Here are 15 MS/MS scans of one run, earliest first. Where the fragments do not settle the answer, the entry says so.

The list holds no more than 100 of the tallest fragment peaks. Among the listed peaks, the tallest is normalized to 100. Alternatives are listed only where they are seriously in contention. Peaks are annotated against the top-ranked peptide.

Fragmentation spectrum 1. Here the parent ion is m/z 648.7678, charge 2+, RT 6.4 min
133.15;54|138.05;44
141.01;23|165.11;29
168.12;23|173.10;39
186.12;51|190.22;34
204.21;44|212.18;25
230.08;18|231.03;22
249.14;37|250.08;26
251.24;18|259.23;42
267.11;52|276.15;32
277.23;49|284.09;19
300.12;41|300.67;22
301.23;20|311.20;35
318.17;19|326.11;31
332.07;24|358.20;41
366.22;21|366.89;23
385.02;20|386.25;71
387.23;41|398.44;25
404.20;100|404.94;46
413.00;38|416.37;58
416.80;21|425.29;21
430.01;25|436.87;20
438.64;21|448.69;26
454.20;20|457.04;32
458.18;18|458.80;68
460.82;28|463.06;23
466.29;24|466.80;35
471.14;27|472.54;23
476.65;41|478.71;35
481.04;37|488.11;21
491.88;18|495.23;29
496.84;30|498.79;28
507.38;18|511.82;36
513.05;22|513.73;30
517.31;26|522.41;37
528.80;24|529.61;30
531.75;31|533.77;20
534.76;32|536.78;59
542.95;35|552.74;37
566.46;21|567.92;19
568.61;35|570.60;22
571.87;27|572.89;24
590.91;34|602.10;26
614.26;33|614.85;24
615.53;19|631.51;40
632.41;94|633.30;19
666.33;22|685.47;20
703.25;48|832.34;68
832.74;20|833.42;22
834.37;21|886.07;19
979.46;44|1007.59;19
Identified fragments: nothing assigned
Rank 1: none found

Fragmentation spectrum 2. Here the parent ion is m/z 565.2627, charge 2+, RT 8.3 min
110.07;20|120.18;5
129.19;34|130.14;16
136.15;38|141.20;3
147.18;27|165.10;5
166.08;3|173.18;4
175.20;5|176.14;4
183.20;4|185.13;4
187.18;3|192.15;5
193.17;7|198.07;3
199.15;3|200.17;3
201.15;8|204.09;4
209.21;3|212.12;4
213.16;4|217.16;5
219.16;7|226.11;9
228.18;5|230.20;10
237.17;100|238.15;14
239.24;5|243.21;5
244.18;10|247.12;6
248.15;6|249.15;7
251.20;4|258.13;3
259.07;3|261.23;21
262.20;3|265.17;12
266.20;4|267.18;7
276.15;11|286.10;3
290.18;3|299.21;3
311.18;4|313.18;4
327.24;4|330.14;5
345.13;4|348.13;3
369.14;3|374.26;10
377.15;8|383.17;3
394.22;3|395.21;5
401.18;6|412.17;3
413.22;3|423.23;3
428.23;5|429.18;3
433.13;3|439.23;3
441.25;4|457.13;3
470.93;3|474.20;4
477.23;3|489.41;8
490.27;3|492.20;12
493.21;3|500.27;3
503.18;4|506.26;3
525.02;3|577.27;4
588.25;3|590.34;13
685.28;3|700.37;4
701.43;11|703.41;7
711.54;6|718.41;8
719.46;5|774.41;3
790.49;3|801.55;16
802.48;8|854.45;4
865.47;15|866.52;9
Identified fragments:
mz,ion
147.18,y1
261.23,y2
374.26,y3
489.41,y4
590.34,y5
718.41,y6
865.47,y7
265.17,b2
412.17,b3
129.19,y1-H2O
243.21,y2-H2O
244.18,y2-NH3
700.37,y6-H2O
701.43,y6-NH3
247.12,b2-H2O
394.22,b3-H2O
237.17,a2
136.15,immonium Y
490.27,y4 isotope
866.52,y7 isotope
Rank 1: TYM[Oxidation]QTDINK [98%]
Backbone bonds with an ion: 7 of 8
Source protein: Sister chromatid cohesion protein PDS5 homolog B-B isoform X1 (551462, A0A7M7GL74)
Position in protein: 956-964

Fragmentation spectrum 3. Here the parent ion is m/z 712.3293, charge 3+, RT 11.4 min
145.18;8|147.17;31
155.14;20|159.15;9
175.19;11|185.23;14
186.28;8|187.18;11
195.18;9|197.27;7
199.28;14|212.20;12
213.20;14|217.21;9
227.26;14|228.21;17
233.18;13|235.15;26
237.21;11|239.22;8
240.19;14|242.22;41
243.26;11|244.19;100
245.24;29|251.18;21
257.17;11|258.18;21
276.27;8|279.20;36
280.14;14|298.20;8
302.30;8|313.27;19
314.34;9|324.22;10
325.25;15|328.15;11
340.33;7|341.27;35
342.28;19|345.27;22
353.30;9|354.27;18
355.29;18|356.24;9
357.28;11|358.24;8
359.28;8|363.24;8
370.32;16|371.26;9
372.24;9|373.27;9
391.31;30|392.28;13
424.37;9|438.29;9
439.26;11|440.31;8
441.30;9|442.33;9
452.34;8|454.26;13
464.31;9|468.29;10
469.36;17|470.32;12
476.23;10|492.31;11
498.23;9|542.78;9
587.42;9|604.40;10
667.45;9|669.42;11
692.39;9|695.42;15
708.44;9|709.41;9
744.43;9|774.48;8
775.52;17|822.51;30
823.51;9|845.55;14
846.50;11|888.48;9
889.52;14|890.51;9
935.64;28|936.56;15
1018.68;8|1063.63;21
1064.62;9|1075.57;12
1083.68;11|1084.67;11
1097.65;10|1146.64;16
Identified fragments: nothing assigned
Rank 1: no confident match

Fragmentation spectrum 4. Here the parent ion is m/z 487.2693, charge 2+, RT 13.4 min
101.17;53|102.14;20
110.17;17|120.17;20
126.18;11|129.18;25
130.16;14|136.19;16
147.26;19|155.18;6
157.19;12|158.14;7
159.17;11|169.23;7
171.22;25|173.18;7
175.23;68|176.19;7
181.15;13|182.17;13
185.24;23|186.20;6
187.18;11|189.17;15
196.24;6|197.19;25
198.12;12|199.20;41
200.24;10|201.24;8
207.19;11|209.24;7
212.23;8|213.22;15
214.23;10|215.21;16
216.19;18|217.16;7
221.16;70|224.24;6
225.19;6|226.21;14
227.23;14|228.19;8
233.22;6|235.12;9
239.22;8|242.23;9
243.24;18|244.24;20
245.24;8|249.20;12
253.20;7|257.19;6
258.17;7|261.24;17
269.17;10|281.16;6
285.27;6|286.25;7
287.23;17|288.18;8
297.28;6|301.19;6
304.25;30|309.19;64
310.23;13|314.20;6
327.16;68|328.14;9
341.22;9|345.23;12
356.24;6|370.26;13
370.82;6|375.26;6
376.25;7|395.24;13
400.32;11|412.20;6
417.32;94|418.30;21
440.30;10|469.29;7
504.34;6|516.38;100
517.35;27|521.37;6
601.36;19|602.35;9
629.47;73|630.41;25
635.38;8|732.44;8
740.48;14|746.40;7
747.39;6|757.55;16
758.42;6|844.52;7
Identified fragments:
mz,ion
175.23,y1
304.25,y2
417.32,y3
516.38,y4
629.47,y5
757.55,y6
844.52,y7
217.16,b2
345.23,b3
157.19,y1-H2O
286.25,y2-H2O
287.23,y2-NH3
400.32,y3-NH3
740.48,y6-NH3
199.20,b2-H2O
327.16,b3-H2O
440.30,b4-H2O
189.17,a2
418.30,y3 isotope
517.35,y4 isotope
630.41,y5 isotope
758.42,y6 isotope
Rank 1: ESQLVIER [98%]
Backbone bonds with an ion: 7 of 7
Source protein: Transmembrane 9 superfamily member (552723, A0A7M7RBZ4)
Position in protein: 118-125

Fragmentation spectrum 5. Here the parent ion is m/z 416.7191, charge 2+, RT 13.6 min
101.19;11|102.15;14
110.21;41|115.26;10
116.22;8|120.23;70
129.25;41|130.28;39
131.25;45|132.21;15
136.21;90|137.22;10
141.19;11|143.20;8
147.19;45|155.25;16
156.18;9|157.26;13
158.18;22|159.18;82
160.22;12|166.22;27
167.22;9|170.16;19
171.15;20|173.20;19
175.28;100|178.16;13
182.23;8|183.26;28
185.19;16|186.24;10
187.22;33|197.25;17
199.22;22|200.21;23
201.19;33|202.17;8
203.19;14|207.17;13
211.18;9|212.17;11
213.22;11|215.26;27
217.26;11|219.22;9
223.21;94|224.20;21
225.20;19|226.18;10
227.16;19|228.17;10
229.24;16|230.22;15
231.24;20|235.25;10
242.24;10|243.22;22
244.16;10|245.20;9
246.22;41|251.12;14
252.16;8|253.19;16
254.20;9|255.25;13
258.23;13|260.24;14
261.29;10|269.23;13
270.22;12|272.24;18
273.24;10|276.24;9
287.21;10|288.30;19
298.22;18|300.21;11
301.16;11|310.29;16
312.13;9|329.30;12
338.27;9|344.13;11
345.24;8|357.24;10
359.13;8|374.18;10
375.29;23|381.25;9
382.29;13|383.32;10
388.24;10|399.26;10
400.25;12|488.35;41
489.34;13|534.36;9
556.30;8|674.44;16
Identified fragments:
mz,ion
175.28,y1
246.22,y2
375.29,y3
488.35,y4
674.44,y5
345.24,b3
158.18,y1-NH3
229.24,y2-NH3
141.19,b2-H2O
131.25,a2
489.34,y4 isotope
Rank 1: SAWIEAR [65%]; something unlisted [35%]

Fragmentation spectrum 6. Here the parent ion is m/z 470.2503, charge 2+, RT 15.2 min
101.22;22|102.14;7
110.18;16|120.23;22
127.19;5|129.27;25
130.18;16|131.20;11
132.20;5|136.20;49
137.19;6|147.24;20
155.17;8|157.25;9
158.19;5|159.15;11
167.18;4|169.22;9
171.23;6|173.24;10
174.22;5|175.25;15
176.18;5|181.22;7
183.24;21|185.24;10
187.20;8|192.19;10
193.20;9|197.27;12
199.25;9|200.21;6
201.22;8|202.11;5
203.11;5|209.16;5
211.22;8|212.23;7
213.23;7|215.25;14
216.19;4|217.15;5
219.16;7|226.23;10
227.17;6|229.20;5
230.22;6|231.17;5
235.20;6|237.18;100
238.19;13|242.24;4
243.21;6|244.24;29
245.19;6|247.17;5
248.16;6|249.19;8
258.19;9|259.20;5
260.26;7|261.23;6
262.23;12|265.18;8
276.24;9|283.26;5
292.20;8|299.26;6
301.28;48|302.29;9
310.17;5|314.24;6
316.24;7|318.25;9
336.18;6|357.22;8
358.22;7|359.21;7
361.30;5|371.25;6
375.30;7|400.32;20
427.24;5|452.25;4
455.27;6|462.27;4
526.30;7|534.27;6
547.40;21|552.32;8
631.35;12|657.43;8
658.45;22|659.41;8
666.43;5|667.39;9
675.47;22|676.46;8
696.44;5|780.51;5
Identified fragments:
mz,ion
147.24,y1
244.24,y2
301.28,y3
400.32,y4
547.40,y5
675.47,y6
265.18,b2
696.44,b6
129.27,y1-H2O
226.23,y2-H2O
283.26,y3-H2O
658.45,y6-NH3
247.17,b2-H2O
375.30,b3-H2O
237.18,a2
120.23,immonium F
136.20,immonium Y
659.41,y6-NH3 isotope
676.46,y6 isotope
Rank 1: TYQFVGPK [95%]
Backbone bonds with an ion: 6 of 7
Source protein: NADH dehydrogenase [ubiquinone] 1 alpha subcomplex subunit 9, mitochondrial (LOC551866, A0A7M7GKD0)
Position in protein: 276-283

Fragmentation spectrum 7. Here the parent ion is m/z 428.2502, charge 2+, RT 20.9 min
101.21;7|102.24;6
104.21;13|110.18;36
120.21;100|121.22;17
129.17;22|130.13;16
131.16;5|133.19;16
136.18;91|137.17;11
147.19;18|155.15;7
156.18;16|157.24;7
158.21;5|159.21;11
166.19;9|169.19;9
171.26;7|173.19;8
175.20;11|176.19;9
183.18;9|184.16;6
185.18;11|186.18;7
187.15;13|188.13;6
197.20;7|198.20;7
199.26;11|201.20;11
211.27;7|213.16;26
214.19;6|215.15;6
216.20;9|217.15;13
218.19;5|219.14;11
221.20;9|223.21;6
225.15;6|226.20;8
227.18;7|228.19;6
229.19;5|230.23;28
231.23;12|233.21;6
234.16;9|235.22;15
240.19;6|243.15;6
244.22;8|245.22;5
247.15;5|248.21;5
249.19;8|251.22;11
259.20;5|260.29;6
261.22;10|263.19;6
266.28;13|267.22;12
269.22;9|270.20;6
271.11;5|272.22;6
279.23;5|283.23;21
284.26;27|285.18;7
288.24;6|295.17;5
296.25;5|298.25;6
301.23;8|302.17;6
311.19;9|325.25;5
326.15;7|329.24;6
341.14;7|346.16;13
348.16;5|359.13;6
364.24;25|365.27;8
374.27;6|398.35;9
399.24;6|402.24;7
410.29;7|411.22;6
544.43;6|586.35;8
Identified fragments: nothing assigned
Rank 1: no confident match

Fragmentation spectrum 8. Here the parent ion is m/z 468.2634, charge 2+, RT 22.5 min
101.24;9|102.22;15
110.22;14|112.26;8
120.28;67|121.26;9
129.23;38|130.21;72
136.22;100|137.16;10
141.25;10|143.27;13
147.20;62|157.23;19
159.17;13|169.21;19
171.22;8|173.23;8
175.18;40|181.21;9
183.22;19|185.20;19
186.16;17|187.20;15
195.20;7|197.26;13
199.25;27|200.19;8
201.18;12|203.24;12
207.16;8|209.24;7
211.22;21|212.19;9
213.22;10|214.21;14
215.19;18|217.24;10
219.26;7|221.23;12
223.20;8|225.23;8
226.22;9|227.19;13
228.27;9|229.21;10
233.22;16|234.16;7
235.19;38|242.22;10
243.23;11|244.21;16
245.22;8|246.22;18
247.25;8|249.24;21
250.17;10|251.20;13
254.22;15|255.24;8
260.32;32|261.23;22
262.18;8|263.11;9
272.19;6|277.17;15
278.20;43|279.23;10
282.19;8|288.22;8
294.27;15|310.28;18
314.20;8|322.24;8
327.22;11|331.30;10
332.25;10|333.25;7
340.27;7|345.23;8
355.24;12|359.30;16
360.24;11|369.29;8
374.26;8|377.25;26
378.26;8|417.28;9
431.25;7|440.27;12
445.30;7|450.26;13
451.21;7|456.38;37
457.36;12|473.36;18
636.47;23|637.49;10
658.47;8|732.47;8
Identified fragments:
mz,ion
147.20,y1
260.32,y2
359.30,y3
473.36,y4
636.47,y5
129.23,y1-H2O
242.22,y2-H2O
169.21,b2-H2O
282.19,b3-H2O
445.30,b4-H2O
658.47,b6-H2O
102.22,a1
159.17,a2
272.19,a3
136.22,immonium Y
637.49,y5 isotope
Rank 1: EGIYNVIK [90%]
Backbone bonds with an ion: 5 of 7
Source protein: Sulfhydryl oxidase (LOC725287, A0A7M7FYF7)
Position in protein: 265-272

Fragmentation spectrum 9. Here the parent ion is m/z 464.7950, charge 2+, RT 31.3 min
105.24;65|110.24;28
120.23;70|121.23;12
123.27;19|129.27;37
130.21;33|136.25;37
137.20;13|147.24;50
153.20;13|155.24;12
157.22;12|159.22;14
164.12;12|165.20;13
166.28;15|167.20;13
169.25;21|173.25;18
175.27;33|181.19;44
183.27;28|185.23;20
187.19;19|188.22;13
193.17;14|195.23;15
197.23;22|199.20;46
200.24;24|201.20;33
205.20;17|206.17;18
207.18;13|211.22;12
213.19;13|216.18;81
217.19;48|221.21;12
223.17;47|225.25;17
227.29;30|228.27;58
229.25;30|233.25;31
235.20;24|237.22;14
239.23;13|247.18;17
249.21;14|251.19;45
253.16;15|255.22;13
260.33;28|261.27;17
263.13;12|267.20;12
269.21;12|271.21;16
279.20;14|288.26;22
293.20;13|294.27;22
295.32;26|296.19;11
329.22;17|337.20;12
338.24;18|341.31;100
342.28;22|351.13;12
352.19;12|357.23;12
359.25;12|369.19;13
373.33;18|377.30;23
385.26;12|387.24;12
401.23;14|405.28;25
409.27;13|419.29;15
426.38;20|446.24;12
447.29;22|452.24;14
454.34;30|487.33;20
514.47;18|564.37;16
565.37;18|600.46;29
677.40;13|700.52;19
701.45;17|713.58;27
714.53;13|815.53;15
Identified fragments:
mz,ion
147.24,y1
260.33,y2
373.33,y3
487.33,y4
600.46,y5
713.58,y6
216.18,b2
329.22,b3
129.27,y1-H2O
199.20,b2-NH3
714.53,y6 isotope
Rank 1: SQILNLIK [80%]; something unlisted [20%]

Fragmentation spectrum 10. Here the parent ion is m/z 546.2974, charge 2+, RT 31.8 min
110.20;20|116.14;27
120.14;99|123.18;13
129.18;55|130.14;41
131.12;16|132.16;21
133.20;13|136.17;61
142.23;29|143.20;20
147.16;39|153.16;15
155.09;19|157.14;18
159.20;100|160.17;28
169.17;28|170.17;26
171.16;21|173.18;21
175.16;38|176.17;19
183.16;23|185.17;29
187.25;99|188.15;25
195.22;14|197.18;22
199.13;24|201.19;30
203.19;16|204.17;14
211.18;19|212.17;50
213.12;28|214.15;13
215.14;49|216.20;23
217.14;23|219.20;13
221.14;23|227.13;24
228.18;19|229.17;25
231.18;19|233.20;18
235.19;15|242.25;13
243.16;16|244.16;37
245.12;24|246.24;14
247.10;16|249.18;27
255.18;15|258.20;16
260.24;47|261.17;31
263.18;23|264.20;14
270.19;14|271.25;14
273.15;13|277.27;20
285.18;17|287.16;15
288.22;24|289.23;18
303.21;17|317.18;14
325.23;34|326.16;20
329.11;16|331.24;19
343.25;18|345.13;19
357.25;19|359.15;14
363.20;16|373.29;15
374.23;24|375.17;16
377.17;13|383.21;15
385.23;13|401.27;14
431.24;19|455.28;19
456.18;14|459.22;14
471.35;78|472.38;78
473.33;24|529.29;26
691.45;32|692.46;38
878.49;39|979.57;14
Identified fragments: nothing assigned
Rank 1: unknown

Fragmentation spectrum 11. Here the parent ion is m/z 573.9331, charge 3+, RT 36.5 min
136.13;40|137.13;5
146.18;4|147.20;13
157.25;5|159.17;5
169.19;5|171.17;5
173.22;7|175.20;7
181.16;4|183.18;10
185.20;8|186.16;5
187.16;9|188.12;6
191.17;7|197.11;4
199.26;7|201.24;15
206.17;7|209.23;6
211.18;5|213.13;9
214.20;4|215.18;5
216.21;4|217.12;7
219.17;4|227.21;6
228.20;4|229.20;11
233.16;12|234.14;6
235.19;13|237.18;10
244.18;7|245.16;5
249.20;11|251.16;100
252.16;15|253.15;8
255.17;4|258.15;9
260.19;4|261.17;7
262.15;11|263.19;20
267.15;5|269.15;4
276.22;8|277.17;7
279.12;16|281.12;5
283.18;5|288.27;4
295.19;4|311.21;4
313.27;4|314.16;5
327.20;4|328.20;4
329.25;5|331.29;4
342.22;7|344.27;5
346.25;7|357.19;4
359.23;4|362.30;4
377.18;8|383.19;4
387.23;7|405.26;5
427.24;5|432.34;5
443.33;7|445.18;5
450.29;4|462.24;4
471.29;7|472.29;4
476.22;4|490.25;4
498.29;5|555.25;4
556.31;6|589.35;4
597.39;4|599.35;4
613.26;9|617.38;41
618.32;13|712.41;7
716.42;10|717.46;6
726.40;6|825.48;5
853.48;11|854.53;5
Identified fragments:
mz,ion
147.20,y1
276.22,y2
405.26,y3
617.38,y5
716.42,y6
853.48,y7
279.12,b2
258.15,y2-H2O
251.16,a2
136.13,immonium Y
618.32,y5 isotope
717.46,y6 isotope
854.53,y7 isotope
Rank 1: DYLDFNVHVPDEEK [95%]
Backbone bonds with an ion: 7 of 13
Source protein: PC4 and SFRS1-interacting protein (552332, A0A7M7RBI0)
Position in protein: 335-348

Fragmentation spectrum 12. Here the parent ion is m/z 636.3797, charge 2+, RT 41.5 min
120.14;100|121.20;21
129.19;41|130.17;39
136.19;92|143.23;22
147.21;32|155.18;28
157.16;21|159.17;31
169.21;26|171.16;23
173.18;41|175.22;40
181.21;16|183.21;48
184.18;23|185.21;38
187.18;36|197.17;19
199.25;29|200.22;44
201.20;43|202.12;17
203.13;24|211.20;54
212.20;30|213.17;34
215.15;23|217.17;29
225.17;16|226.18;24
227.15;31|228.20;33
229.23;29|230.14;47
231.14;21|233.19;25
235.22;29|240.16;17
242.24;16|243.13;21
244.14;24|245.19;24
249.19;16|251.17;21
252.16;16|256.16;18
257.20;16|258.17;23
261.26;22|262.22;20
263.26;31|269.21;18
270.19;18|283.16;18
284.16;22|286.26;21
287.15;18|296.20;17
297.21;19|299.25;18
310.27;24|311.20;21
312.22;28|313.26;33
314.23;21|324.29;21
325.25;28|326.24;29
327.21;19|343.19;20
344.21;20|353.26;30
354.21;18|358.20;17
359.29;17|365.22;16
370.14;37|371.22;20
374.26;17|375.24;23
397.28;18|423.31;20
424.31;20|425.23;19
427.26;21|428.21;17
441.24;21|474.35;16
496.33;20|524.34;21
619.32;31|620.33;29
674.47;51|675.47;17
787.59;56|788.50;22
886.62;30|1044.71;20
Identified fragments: nothing assigned
Rank 1: no confident match

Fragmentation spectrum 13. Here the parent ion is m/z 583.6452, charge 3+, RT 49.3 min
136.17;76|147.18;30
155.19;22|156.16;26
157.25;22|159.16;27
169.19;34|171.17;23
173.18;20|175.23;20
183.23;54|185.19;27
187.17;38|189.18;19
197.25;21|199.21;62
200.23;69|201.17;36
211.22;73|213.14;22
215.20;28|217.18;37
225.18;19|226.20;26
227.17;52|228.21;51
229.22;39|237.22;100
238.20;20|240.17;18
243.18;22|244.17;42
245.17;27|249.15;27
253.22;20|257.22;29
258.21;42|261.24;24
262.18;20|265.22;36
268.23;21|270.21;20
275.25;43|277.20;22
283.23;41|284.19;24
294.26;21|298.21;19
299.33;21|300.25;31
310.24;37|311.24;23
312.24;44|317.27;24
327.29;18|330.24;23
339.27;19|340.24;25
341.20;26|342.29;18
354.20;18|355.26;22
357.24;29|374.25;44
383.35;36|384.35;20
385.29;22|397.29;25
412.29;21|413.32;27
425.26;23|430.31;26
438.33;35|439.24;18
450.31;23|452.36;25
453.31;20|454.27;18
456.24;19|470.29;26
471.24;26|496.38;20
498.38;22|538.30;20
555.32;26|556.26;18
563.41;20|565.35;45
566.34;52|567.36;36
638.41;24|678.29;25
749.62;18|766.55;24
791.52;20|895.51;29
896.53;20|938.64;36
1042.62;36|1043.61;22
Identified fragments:
mz,ion
147.18,y1
317.27,y3
430.31,y4
638.41,y6
766.55,y7
895.51,y8
1042.62,y9
217.18,b2
330.24,b3
412.29,y4-H2O
413.32,y4-NH3
312.24,b3-H2O
425.26,b4-H2O
189.18,a2
299.33,y3-H2O or y8 3+
136.17,immonium Y
896.53,y8 isotope
1043.61,y9 isotope
Rank 1: ESLITYFEQAHIGIK [99%]
Backbone bonds with an ion: 9 of 14
Source protein: Carboxypeptidase D isoform X1 (LOC724816, A0A7M7L386)
Position in protein: 330-344

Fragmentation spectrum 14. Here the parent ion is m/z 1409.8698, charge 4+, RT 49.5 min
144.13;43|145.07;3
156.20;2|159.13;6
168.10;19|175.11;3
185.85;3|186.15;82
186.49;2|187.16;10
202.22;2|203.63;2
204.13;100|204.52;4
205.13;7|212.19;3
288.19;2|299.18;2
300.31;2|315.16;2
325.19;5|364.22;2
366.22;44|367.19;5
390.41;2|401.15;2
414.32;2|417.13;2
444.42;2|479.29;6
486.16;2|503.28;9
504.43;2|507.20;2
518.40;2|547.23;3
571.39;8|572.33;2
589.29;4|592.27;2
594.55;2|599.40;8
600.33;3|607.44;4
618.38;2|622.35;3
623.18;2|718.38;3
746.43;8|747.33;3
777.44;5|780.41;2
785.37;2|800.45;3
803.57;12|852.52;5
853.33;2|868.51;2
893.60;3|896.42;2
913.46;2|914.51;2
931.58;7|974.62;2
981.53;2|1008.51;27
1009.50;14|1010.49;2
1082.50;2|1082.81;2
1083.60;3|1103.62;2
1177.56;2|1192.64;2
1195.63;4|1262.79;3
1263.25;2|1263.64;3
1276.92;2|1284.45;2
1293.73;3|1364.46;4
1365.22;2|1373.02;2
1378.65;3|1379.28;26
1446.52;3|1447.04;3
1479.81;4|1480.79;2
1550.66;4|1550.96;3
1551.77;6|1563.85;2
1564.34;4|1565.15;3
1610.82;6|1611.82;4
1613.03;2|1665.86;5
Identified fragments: nothing assigned
Rank 1: unassigned

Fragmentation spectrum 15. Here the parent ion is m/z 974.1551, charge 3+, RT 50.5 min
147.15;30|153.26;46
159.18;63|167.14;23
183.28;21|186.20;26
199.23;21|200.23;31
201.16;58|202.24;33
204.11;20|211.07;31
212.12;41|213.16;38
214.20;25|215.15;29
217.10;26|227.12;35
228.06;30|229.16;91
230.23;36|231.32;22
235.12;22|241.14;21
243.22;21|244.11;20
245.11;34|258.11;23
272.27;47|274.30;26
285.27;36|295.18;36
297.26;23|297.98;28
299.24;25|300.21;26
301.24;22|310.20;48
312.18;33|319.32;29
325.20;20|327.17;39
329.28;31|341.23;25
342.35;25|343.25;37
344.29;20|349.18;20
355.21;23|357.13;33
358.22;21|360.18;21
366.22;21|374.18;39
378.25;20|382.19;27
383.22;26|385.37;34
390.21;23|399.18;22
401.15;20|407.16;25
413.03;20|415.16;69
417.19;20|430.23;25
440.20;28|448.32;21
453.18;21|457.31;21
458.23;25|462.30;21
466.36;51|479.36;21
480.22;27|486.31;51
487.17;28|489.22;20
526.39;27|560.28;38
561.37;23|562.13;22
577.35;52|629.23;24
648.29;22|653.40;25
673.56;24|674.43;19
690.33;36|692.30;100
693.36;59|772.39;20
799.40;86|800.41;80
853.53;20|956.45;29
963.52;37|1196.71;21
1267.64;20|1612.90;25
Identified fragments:
mz,ion
147.15,y1
204.11,y2
319.32,y3
466.36,y4
692.30,y6
963.52,y9
186.20,b2
349.18,b3
577.35,b5
690.33,b6
853.53,b7
1196.71,b10
1267.64,b11
448.32,y4-H2O
693.36,y6 isotope
Rank 1: KGYEVLYLTEAVDEYAISALPEFDGK [99%]
Backbone bonds with an ion: 13 of 25
Source protein: Heat shock protein 83 (412150, A0A7M7R608)
Position in protein: 566-591

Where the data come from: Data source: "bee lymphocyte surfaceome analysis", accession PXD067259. The specimen is from Apis mellifera. The study maps the cell surface proteome (surfaceome) of honey bee hemocytes to catalogue proteins that mediate immune cell interactions. Hemocytes were shaved with trypsin to release surface peptides, which were analysed by shotgun proteomics alongside transcriptomics. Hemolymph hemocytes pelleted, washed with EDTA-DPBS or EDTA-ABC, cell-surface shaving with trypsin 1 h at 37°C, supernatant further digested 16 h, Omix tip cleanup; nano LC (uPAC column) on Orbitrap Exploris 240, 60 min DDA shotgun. Recorded for this sample: material: hemocytes; extract: cell-surface tryptic shaving peptides. The digestion used trypsin. Spectra were recorded on Orbitrap Exploris 240 using HCD fragmentation. Fragment tolerance: 0.5 m/z.